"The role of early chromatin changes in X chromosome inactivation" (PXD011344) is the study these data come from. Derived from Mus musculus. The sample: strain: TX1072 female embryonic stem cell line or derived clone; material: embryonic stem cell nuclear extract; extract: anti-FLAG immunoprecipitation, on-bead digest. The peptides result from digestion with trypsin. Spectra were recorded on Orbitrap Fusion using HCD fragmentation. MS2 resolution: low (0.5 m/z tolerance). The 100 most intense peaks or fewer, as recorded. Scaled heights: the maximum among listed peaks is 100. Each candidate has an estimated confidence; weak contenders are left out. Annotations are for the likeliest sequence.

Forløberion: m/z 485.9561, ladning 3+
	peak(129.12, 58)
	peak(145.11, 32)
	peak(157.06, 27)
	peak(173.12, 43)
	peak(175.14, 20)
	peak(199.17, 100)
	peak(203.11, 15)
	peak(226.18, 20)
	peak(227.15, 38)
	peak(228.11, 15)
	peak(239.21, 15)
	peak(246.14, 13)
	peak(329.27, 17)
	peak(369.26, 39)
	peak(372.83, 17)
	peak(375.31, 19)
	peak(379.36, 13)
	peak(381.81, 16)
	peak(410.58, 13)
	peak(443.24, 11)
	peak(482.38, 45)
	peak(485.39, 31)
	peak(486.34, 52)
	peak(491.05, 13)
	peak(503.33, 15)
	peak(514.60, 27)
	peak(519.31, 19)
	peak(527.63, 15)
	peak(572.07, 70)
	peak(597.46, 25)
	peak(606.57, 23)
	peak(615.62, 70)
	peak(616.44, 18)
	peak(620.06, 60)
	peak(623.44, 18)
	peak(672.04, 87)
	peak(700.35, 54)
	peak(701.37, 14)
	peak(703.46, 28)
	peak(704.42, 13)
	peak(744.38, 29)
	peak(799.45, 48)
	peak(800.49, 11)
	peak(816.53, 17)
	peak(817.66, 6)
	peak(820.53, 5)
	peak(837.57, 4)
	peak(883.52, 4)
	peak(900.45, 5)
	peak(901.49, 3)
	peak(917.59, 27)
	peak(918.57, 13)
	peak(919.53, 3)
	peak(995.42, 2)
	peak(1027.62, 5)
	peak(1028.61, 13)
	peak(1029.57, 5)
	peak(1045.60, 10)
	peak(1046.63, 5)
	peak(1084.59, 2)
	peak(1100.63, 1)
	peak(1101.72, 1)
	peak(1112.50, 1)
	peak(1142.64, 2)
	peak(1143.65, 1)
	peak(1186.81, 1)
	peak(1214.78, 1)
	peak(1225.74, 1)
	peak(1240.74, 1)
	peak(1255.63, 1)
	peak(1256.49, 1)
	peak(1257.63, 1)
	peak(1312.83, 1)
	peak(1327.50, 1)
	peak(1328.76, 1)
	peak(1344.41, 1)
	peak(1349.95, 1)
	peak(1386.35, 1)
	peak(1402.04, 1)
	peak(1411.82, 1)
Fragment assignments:
ion	m/z
y3 +NNK	375.31
y4 +K	503.33
y6 +SI	703.46
y7 +L	816.53
y8 +T	917.59
y9 +Q	1045.60
y10 +P	1142.64
y10^2	572.07
y10^3	381.81
y11^2 +S	615.62
y12^2 +I	672.04
b2 +LI	227.15
y1-H2O	129.12
y8-NH3	900.45
y9-H2O	1027.62
y9-NH3	1028.61
y11-H2O^2	606.57
a2	199.17
y6 M+1	704.42
y7 M+1	817.66
y8-NH3 M+1	901.49
y8 M+1	918.57
y9-NH3 M+1	1029.57
y9 M+1	1046.63
Sequence: LISPQTLSIKNNK (0.99)
PTMs: none; Precursor mass error: +0.5 ppm; Share of listed intensity explained: 44%; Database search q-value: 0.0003; Organism: Mus musculus; Neutral mass: 1454.846 Da; Order taken from the database: S8-I9, N11-K13